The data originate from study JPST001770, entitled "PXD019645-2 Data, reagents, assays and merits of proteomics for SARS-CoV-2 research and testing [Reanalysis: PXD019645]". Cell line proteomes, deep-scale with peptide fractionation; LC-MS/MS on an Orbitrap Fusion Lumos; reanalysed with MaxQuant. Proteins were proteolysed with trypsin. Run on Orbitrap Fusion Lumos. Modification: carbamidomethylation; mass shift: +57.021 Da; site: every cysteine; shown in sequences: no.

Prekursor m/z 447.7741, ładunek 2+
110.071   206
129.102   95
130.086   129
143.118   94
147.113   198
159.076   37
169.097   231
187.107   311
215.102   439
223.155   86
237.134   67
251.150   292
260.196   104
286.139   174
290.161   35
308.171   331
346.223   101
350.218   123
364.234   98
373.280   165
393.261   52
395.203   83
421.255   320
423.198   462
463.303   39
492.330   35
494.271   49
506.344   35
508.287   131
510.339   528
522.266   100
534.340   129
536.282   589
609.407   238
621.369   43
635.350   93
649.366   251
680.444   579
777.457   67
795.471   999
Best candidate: VDAVHLLK
Est. probability: 0.99
PTMs: none; Formula: C41H71N11O11; Intensity explained: 78%; Bonds covered: 7 of 7; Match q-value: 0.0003; Residues whose order the peaks leave open: none
Labelled peaks: 147.11 -> y1; 260.20 -> y2; 373.28 -> y3; 510.34 -> y4; 609.41 -> y5; 680.44 -> y6; 795.47 -> y7; 215.10 -> b2; 286.14 -> b3; 522.27 -> b5; 635.35 -> b6; 129.10 -> y1-H2O; 130.09 -> y1-NH3; 492.33 -> y4-H2O; 777.46 -> y7-H2O; 187.11 -> a2; 494.27 -> a5; 223.16 -> int(HL-CO); 237.13 -> int(VH); 251.15 -> int(HL); 308.17 -> int(AVH); 350.22 -> int(VHL); 364.23 -> int(HLL); 421.26 -> int(AVHL); 423.20 -> int(DAVH); 463.30 -> int(VHLL); 110.07 -> immonium H